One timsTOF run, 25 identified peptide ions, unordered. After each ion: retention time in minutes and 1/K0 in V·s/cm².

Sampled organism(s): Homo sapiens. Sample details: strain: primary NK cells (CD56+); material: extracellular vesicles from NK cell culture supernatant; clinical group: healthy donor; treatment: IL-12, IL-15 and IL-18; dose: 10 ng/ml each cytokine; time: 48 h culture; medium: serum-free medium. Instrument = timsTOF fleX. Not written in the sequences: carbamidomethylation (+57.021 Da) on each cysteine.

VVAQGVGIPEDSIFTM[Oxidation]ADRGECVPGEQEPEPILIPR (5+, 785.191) RT 46.3 min; 1/K0 = 1.056
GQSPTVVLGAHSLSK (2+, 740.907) RT 16.9 min; 1/K0 = 1.074
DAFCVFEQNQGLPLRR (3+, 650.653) RT 34.0 min; 1/K0 = 0.886
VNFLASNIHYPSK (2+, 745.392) RT 24.0 min; 1/K0 = 1.064
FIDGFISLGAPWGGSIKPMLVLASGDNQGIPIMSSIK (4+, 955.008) RT 61.4 min; 1/K0 = 1.165
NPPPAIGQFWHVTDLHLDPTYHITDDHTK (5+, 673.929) RT 39.0 min; 1/K0 = 0.932
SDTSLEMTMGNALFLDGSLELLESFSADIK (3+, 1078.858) RT 66.0 min; 1/K0 = 1.180
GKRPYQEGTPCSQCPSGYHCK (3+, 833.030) RT 7.9 min; 1/K0 = 0.914
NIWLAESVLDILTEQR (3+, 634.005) RT 62.1 min; 1/K0 = 0.921
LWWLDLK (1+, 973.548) RT 46.3 min; 1/K0 = 1.275
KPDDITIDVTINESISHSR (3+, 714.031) RT 26.0 min; 1/K0 = 1.009
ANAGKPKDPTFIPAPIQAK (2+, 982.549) RT 18.7 min; 1/K0 = 1.163
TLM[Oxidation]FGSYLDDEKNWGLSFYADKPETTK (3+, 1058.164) RT 43.1 min; 1/K0 = 1.174
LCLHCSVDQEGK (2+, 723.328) RT 11.1 min; 1/K0 = 0.995
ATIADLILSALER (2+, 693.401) RT 63.0 min; 1/K0 = 1.063
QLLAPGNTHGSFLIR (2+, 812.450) RT 26.5 min; 1/K0 = 1.113
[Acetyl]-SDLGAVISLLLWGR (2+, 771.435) RT 65.9 min; 1/K0 = 1.107
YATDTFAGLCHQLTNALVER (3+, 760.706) RT 43.0 min; 1/K0 = 0.923
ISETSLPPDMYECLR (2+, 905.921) RT 32.6 min; 1/K0 = 1.114
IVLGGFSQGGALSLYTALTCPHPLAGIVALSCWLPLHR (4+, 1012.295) RT 62.8 min; 1/K0 = 1.255
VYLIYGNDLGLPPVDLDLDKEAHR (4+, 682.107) RT 46.2 min; 1/K0 = 0.940
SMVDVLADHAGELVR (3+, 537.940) RT 36.4 min; 1/K0 = 0.873
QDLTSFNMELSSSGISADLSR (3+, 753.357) RT 43.6 min; 1/K0 = 1.029
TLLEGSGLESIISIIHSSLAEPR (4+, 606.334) RT 60.0 min; 1/K0 = 0.909
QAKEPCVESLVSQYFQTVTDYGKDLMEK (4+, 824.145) RT 57.2 min; 1/K0 = 1.053